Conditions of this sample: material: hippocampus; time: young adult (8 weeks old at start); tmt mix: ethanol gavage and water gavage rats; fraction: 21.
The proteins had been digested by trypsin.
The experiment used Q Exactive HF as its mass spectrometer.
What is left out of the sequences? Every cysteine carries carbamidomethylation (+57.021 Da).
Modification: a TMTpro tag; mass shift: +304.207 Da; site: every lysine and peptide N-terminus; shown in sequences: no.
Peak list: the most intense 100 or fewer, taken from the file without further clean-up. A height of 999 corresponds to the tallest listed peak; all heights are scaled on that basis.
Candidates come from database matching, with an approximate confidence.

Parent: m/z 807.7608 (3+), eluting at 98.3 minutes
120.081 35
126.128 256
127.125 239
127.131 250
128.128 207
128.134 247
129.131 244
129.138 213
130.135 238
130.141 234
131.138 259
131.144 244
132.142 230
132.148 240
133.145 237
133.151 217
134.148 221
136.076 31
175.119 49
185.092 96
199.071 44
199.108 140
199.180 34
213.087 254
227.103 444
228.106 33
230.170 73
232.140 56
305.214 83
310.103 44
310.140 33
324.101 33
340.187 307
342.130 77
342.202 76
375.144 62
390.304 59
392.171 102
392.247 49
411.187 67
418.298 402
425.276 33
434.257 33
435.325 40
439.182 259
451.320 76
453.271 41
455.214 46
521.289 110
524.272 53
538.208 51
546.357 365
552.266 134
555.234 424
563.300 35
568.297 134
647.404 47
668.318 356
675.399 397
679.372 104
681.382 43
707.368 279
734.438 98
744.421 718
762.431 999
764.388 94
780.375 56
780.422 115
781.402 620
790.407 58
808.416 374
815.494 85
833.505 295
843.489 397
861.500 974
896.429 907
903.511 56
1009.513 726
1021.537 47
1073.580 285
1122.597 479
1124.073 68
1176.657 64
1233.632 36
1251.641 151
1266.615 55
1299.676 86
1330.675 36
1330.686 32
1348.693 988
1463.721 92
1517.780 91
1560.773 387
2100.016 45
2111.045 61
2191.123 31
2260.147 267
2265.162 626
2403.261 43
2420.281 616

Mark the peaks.
126.128: reporter
127.125: reporter
127.131: reporter
128.128: reporter
128.134: reporter
129.131: reporter
129.138: reporter
130.135: reporter
130.141: reporter
131.138: reporter
131.144: reporter
132.142: reporter
132.148: reporter
133.145: reporter
133.151: reporter
134.148: reporter
136.076: Imm-Y
175.119: y1
185.092: int(PD-CO)
199.108: int(PE-CO)
213.087: int(PD)
227.103: int(PE)
228.106: int(PE) isotope
232.140: y2
305.214: whole tag
310.140: int(PDP)
324.101: int(YC)
340.187: int(PEL)
342.130: int(DPE)
342.202: int(LID)
375.144: y3-NH3
390.304: a1
392.171: y3
418.298: b1
439.182: int(PDPE)
453.271: int(PELI)
455.214: int(DPEL)
538.208: y4-NH3
546.357: b2
552.266: int(PDPEL)
555.234: y4
568.297: int(PELID)
647.404: a3
668.318: y5
675.399: b3
681.382: int(PELIDL)
734.438: a4
744.421: b4-H2O
762.431: b4
781.402: y6
833.505: a5
843.489: b5-H2O
861.500: b5
896.429: y7
1009.513: y8
1073.580: b7
1122.597: y9
1233.632: y10-H2O
1251.641: y10
1299.676: b9
1330.686: y11-H2O
1348.693: y11
1463.721: y12
1560.773: y13

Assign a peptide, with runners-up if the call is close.
- LQESVPDPELIDLIYCGR: very strong

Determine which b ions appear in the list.
b1, b2, b3, b4, b5, b7 and b9.

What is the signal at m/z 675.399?
m/z 675.399 = b3; the first 3 residues (LQE), charge 1+.

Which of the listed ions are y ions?
y1, y2, y3, y4, y5, y6, y7, y8, y9, y10, y11, y12 and y13.

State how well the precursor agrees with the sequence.
The theoretical m/z is 807.7600, which gives an error of +1.0 ppm.